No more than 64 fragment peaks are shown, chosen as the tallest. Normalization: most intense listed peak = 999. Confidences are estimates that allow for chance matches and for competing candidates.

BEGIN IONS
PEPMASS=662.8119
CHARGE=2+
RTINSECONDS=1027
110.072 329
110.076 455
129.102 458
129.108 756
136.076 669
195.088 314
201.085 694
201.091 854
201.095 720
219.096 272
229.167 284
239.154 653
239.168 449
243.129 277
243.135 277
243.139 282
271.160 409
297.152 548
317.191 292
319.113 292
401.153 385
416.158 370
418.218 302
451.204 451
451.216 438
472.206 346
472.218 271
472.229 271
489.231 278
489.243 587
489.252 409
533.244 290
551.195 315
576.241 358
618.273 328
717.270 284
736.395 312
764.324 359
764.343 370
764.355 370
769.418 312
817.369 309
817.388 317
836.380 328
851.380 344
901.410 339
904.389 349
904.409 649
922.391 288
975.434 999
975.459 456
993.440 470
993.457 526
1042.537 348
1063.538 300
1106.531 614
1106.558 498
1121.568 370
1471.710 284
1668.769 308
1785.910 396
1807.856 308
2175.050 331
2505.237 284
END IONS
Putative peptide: AAQFAAGM(ox)ASALEA [0.90]
Mass error: -2.8 ppm
Intensity explained: 22%
Bonds covered: 5 of 13
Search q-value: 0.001
Protein: Vasodilator-stimulated phosphoprotein (VASP, P50552)
Measured neutral mass: 1323.609 Da
Residues whose order the peaks leave open: A1-A5, A6-M8, A9-S10, E13-A14
Matched peaks:
975.434: b(11)-H2O
201.085: y(2)-H2O
1106.531: b(12)
489.243: b(5)
993.440: b(11)
764.343: b(8)
904.389: b(10)-H2O
836.380: y(9)
817.369: b(9)-H2O
922.391: b(10)
219.096: y(2)
472.218: b(5)-NH3
472.229: y(5)-H2O

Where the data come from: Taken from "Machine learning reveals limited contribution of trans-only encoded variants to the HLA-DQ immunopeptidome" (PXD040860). Sampled organism(s): Homo sapiens. Sample conditions: run type: fraction series; strain: IHW09090; material: HLA-homozygous B lymphoblastoid cells; medium: RPMI with 15% fetal bovine serum and sodium pyruvate; extract: HLA-DQ-bound peptides (SPVL3 antibody affinity eluate); fraction: RP-HPLC fraction 23. Proteolytic digestion was not part of the sample preparation. For these measurements the instrument was TripleTOF 5600.